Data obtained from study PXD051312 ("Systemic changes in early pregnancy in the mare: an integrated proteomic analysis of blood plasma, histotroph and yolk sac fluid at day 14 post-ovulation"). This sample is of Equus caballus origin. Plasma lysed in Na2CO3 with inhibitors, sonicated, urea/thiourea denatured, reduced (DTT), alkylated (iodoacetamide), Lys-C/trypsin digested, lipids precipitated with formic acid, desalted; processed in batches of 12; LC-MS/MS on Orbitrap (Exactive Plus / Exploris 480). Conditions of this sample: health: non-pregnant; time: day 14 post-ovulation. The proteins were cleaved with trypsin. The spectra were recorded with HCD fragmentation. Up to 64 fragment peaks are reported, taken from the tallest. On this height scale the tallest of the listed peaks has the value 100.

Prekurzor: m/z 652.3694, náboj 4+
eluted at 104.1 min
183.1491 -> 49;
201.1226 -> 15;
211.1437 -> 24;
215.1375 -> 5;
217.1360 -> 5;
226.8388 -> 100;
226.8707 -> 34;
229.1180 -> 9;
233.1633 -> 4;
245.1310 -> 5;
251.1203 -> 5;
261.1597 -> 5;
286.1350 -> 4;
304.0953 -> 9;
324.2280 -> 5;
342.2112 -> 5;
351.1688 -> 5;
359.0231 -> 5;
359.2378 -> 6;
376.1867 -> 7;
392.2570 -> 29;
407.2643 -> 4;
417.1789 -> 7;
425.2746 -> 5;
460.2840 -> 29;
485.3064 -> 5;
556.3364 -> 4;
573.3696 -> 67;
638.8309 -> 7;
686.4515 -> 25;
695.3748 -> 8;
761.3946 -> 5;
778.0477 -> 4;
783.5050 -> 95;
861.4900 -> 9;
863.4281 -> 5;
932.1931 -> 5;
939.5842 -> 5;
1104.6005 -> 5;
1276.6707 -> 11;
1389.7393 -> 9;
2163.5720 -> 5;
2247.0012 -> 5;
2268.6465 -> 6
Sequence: KKDLFLDLMGDLMFGVPIITLAR (0.90)
Mods: none
Chemical formula: C121H200N28O31S2
Calculated mass: 2605.4376 Da
Mass error: +4.2 ppm
Cleavages seen: 10 of 22
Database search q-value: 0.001
Source protein: Carboxylic ester hydrolase (LOC100050685, A0A9L0SFT5)
Protein positions: 399-421
Species: Equus caballus
Measured neutral mass: 2605.448 Da
Assigned peaks:
359.24 → y3 +LAR
460.28 → y4 +T
573.37 → y5 +I
686.45 → y6 +I
783.51 → y7 +P
392.26 → y7 2+
939.58 → y9 +GV
485.31 → b4
1104.60 → b9
638.83 → b11 2+ +GD
1389.74 → b12 +L
695.37 → b12 2+
342.21 → y3-NH3
556.34 → y5-NH3
183.15 → int(PI-CO)
201.12 → int(DL-CO)
211.14 → int(PI)
215.14 → int(IT)
217.14 → int(LM-CO)
229.12 → int(DL)
233.16 → int(LF-CO)
245.13 → int(LM)
261.16 → int(LF)
304.10 → int(MGD)
324.23 → int(PII)
376.19 → int(DLF)
417.18 → int(DLMG)
425.27 → int(PIIT)